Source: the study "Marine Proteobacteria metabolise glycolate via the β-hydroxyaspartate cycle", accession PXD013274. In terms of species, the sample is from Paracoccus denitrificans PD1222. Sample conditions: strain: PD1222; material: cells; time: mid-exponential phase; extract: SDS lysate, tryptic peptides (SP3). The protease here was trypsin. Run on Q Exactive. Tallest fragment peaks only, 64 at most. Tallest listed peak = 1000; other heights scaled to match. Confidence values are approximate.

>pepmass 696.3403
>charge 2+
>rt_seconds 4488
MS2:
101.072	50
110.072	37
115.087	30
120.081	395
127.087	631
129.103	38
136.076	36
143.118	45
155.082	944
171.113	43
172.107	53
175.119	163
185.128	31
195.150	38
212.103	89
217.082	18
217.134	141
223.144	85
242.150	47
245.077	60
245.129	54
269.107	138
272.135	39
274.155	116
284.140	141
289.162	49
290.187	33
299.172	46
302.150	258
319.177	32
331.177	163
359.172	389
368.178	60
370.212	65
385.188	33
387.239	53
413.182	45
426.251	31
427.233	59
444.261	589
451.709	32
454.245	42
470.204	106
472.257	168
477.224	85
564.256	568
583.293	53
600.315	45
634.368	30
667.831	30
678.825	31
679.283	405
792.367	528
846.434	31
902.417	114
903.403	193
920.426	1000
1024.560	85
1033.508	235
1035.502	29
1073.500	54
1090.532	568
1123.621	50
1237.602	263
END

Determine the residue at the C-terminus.
Arginine, R.

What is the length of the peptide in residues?
13 amino acid residues.

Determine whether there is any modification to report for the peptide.
Modifications to report: none.

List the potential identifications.
GPFGIQLDSGMNR (confidence 99%)

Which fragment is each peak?
101.072 immonium Q; 120.081 immonium F; 127.087 a2; 143.118 int(GI-CO); 155.082 b2; 171.113 int(GI); 175.119 y1; 217.134 int(PF-CO); 242.150 int(IQ); 245.129 int(PF); 272.135 y2-NH3; 274.155 a3; 284.140 b3-H2O; 289.162 y2; 299.172 int(GIQ); 302.150 b3; 331.177 a4; 359.172 b4; 444.261 a5; 451.709 y8-H2O^2; 454.245 b5-H2O; 472.257 b5; 477.224 y4; 564.256 y5; 583.293 b6-NH3; 600.315 b6; 667.831 y12^2; 679.283 y6; 792.367 y7; 902.417 y8-H2O; 903.403 y8-NH3; 920.426 y8; 1033.508 y9; 1073.500 y10-NH3; 1090.532 y10; 1237.602 y11